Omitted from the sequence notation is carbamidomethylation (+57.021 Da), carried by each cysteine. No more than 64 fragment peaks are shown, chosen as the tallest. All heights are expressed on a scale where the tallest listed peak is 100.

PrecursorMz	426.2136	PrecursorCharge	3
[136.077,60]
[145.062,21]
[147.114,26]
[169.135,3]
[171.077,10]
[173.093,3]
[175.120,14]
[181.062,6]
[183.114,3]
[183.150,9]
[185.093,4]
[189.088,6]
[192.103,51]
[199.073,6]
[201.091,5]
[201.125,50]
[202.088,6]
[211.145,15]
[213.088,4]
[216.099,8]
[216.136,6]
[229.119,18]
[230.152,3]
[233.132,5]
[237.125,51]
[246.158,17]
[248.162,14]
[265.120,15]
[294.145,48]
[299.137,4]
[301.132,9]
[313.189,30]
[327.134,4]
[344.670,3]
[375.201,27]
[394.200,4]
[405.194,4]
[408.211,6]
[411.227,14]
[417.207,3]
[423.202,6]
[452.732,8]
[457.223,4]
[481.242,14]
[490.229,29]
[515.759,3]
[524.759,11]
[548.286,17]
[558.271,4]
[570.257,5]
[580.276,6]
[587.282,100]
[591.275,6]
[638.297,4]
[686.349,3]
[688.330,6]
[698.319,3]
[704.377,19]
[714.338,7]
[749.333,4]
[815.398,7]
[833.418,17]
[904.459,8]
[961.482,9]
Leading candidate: VESGAEK(fo)HYTK (probable)
Molecular formula: C55H85N15O20
Precursor mass error: +7.4 ppm
Matched intensity: 37%
Cleavages seen: 9 of 10
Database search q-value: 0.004
Precursor neutral mass: 1275.619 Da
Residues whose order the peaks leave open: V1-E2
Peak annotations: 147.114 (y1+) | 248.162 (y2+) | 411.227 (y3+) | 548.286 (y4+) | 704.377 (y5+) | 833.418 (y6+) | 904.459 (y7+) | 452.732 (y7++) | 961.482 (y8+) | 481.242 (y8++) | 524.759 (y9++) | 229.119 (b2+) | 230.152 (y2-H2O+) | 394.200 (y3-NH3+) | 408.211 (y6-H2O++) | 515.759 (y9-H2O++) | 580.276 (y10-H2O++) | 201.125 (a2+) | 216.099 (int SGA) | 423.202 (int EK(fo)H) | 457.223 (int K(fo)HY) | 558.271 (int K(fo)HYT) | 136.077 (Imm-Y)

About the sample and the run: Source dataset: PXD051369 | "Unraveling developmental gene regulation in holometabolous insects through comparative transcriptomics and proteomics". The sample was obtained from Bombyx mori. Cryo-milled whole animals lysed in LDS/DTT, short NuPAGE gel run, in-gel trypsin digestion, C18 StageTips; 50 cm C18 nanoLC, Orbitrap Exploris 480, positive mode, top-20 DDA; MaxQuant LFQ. The sample: material: whole animal; time: egg, freshly laid (white); stage: egg. For digestion, trypsin was used. Instrument used: Orbitrap Exploris 480. Fragmentation used: HCD.